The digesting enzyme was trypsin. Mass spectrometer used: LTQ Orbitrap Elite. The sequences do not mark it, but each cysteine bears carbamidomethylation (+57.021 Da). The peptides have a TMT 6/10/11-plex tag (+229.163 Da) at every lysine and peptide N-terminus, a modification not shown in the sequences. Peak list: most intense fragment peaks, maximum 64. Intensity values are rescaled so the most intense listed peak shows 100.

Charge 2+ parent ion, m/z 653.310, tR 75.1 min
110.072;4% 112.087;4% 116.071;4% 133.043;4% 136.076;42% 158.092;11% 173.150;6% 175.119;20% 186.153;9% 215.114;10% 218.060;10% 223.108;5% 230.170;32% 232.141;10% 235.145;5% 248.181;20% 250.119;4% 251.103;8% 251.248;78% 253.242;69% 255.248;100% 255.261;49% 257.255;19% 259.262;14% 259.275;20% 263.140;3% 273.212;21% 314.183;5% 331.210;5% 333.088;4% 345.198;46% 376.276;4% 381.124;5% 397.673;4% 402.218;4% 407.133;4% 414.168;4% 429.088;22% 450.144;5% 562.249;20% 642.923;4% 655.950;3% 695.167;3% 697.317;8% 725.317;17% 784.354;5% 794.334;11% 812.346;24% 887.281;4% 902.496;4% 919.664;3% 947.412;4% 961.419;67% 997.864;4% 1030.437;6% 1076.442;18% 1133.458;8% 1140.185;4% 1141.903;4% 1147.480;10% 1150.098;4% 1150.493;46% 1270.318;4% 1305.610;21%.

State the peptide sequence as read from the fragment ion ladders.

Taking the precursor at m/z 653.310 with its charge of 2+, we get a neutral mass of 1304.605 Da.

y series, C-terminal residue first, counted from water plus a proton (19.018):
y1 175.119: +156.101 = R
y2 232.141: +57.022 = G
y3 331.210: +99.069 = V
y 961.419: +630.209 = a gap that this step does not resolve
From the end of the y ladder to the whole peptide (MH+): 344.19 = a mass that would fit D, after taking off the terminal +229.16

b series (read from the N-terminus; start 1.007, a proton):
b1 345.198: +344.191 = a mass that would fit D, after taking off the terminal +229.16
b2 402.218: +57.020 = G
b3 562.249: +160.031 = C(+57.02)
b4 725.317: +163.068 = Y
b5 812.346: +87.029 = S

Given the precursor mass, the b ion at 812.346 and the y ion at 331.210 break bonds that are 163.06 apart: Y

These steps get as far as [gap 344.191]GCYSYVGR, leaving the gaps open.

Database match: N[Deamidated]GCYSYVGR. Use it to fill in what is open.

[TMT6plex]-N[Deamidated] weighs 344.190, for the gap of 344.191.
Its calculated mass is 1304.602 Da, and the precursor gives 1304.605.

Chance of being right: 99%
Explained peaks: immonium R-17 at 112.09, immonium C(cam) at 133.04, immonium Y at 136.08, y_1-17 at 158.09, y_1 at 175.12, y_2-17 at 215.11, cleaved tag at 230.17, y_2 at 232.14, y_3-17 at 314.18, y_3 at 331.21, b_1 at 345.20, int. GCY at 381.12, b_2 at 402.22, int. YSY at 414.17, b_3 at 562.25, a_4 at 697.32, b_4 at 725.32, a_5 at 784.35, b_5-18 at 794.33, b_5 at 812.35, y_8 at 961.42, p at 1305.61